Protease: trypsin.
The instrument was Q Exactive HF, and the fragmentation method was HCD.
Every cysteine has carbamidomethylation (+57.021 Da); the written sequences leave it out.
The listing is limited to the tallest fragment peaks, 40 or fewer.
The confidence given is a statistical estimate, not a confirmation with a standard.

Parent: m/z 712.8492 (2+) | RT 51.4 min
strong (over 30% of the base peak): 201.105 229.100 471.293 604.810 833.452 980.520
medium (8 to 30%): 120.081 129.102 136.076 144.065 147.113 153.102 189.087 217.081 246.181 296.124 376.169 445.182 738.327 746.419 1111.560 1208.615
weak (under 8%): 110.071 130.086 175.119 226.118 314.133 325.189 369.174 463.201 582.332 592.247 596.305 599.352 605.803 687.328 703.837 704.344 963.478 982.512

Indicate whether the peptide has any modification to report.
No, nothing to report.

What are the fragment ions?
Imm-F 120.081, y1-H2O 129.102, y1-NH3 130.086, y1 147.113, a2 189.087, int. PM-CO 201.105, b2 217.081, int. QP 226.118, int. PM 229.100, y2 246.181, b3-H2O 296.124, b3 314.133, int. PGAV 325.189, int. PMF 376.169, int. PMFS 463.201, y5 471.293, b5 592.247, y6 599.352, y11 2+ 604.810, p-H2O 2+ 703.837, p-H2O 2+ isotope 704.344, int. PMFSFQ 738.327, y7 746.419, y8 833.452, y9 980.520, y10 1111.560, y11 1208.615

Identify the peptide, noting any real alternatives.
1. DTPMFSFQPGAVK | 0.99

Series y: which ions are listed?
y1, y2, y5, y6, y7, y8, y9, y10 and y11.

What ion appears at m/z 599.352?
At m/z 599.352: y6, corresponding to the last 6 residues (QPGAVK), charge 1+.

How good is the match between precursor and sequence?
The calculated m/z is 712.8476, so the error is +2.3 ppm.

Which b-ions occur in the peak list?
b2, b3 and b5.